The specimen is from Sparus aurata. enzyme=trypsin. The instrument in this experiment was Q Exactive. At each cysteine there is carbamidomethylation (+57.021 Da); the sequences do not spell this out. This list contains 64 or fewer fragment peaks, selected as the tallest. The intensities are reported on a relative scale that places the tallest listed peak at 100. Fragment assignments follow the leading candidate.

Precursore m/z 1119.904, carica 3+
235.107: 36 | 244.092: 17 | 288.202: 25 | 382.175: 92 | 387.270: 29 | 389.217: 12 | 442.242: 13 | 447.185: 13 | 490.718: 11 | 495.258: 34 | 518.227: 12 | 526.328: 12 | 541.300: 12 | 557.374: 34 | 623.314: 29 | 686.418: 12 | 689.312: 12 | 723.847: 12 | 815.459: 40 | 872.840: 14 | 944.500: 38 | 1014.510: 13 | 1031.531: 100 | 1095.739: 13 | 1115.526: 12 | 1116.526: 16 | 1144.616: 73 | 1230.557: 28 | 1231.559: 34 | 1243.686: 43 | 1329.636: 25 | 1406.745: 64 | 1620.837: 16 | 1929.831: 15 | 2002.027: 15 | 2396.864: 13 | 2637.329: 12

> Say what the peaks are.
ion	m/z
y2 +LR	288.202
y3 +V	387.270
y5 +GL	557.374
y6 +E	686.418
y7 +E	815.459
y8 +E	944.500
y9 +S	1031.531
y10 +L	1144.616
y11 +V	1243.686
y12 +Y	1406.745
y14 +DV	1620.837
b2 +SF	235.107
b3 +F	382.175
b4 +L	495.258
b5 +Q	623.314
y9-NH3	1014.510
internal QD	244.092
internal FLQ	389.217
internal PGEY	447.185
internal PGEYLE	689.312

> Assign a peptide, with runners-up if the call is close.
SFFLQPGEYLEQGIQDVYVLSEEEGLVLR - high

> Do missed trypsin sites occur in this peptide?
None.

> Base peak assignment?
m/z 1031.531, ion y9, the last 9 residues (SEEEGLVLR), charge 1+.

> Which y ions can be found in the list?
y2, y3, y5, y6, y7, y8, y9, y10, y11, y12 and y14.

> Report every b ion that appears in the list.
b2, b3, b4 and b5.